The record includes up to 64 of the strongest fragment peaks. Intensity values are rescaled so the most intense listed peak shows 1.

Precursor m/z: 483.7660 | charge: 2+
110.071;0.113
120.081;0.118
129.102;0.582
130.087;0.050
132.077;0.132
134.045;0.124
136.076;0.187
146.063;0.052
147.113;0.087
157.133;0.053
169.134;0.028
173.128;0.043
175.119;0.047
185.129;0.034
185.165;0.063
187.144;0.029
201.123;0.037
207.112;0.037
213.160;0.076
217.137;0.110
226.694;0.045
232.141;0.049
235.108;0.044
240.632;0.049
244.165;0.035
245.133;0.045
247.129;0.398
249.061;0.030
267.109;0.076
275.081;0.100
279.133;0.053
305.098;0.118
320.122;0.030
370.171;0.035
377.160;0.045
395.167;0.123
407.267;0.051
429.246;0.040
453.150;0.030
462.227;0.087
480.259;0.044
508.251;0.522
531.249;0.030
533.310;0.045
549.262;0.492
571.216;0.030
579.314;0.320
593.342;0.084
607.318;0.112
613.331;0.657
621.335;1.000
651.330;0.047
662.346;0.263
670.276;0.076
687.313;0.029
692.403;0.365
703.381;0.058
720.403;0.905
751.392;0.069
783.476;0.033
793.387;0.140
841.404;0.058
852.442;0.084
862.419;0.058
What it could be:
* HEQILVLD | 0.99
Calculated mass: 965.5182 Da
Matched intensity: 39%
Protein: Vesicle-associated membrane protein-associated protein A (VAPA, Q9P0L0)
Precursor neutral mass: 965.517 Da
Cleavage: one end was not made by the enzyme
Order not fixed by the main ion series: H1-E2
Peak identities:
110.071,Imm-H
134.045,y1
247.129,y2
267.109,b2
377.160,b3-H2O
395.167,b3
480.259,a4
508.251,b4
593.342,a5
621.335,b5
703.381,b6-NH3
720.403,b6

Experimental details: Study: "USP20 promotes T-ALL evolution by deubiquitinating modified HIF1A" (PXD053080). The sample under study is from Homo sapiens. Digestion was done with trypsin. Which instrument? Orbitrap Exploris 480. Fragment peaks have been charge-reduced to 1+ wherever their charge could be determined.